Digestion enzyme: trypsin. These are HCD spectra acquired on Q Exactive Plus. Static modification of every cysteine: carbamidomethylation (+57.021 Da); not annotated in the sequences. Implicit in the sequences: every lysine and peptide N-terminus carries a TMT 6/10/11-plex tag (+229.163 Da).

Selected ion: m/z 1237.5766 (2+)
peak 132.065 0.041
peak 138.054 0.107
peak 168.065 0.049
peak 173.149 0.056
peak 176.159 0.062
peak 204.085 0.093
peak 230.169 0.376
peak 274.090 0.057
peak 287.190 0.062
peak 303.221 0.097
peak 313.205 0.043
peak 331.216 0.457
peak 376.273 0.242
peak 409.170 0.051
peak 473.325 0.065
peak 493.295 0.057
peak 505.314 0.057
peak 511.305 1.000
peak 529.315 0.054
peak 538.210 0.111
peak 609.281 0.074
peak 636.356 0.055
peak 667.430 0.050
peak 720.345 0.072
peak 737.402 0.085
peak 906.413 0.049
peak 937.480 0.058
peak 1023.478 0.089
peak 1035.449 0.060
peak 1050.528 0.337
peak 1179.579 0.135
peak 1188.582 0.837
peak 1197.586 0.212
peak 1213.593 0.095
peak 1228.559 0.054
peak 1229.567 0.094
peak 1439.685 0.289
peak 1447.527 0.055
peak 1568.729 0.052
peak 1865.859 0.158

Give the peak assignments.
ion	m/z
whole tag	230.169
a1+	303.221
b1+	331.216
y1+	376.273
y2+	505.314
b3-H3PO4+	511.305
b3+	609.281
y3+	636.356
y10++	720.345
y4+	737.402
b6+	906.413
b7-H3PO4+	937.480
y16-H3PO4++	1023.478
b7+	1035.449
y7+	1050.528
prec-H3PO4++	1188.582
y8+	1213.593
prec-H2O++	1228.559
y10+	1439.685
y11+	1568.729
y14+	1865.859

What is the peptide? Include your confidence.
TPT[+79.9663]PAEEPEYPSETMEK
Probability: 99%

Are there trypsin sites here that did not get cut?
None.

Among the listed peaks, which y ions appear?
y1, y2, y3, y4, y7, y8, y10, y11 and y14.

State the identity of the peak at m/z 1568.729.
That's y11+ at m/z 1568.729, in other words the last 11 residues (EPEYPSETMEK), charge 1+.